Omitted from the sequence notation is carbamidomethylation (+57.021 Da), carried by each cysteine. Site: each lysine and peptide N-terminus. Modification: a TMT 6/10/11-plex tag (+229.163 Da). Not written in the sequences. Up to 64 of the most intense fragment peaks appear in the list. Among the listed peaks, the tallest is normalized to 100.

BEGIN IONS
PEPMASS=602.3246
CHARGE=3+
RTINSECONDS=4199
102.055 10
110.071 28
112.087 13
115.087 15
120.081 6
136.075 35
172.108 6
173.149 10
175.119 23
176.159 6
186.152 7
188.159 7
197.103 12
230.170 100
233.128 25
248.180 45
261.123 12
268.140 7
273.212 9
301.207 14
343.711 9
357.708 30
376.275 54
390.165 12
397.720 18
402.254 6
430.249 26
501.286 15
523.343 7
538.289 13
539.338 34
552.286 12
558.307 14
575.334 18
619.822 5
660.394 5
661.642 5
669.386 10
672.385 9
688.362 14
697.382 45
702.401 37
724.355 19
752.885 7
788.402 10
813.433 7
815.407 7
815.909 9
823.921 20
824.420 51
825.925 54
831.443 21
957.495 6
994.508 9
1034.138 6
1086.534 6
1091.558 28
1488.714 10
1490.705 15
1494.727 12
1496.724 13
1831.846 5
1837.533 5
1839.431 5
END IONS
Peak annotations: {"y1 +K": 376.275, "y2 +Y": 539.338, "y3 +Y": 702.401, "y4 +E": 831.443, "y5 +Y": 994.508, "y6 +P": 1091.558, "y9++ +AGR": 688.362, "y10++ +E": 752.885, "b1 +A": 301.207, "b2 +E": 430.249, "b3 +A": 501.286, "b4 +G": 558.307, "b5++ +R": 357.708, "b8++ +PYE": 552.286, "y4-H2O": 813.433, "b5-NH3": 697.382, "b6-NH3++": 397.720, "b7-NH3": 957.495, "b8-NH3": 1086.534, "a1": 273.212, "a2": 402.254, "int PY-CO": 233.128, "int PY": 261.123, "int PYE": 390.165, "E immonium": 102.055, "R-NH3 immonium": 112.087, "Y immonium": 136.075, "whole tag": 230.170}
Call: AEAGRPYEYYK
Probability correct: 0.99
Next best: n/a
Mass error: -2.3 ppm
Share of listed intensity explained: 55%
From protein: Ephrin-B1 (Efnb1, P52795)
Position in protein: 67-77
Order taken from the database: none

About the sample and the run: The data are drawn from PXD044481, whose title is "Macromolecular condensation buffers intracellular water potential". The sample originates from Mus musculus. Lysis in urea, Lys-C/trypsin digestion, TMT10plex labelling, pooled, basic pH reverse-phase fractionation into 18 fractions, nanoLC-MS/MS on Q Exactive Plus, data-dependent acquisition. Conditions of this sample: material: primary lung fibroblasts; tmt channels: control, hypoosmotic, hyperosmotic, low temperature, high temperature (duplicates) mixed in one run. Peptides were produced with trypsin as the protease. Fragmentation = HCD.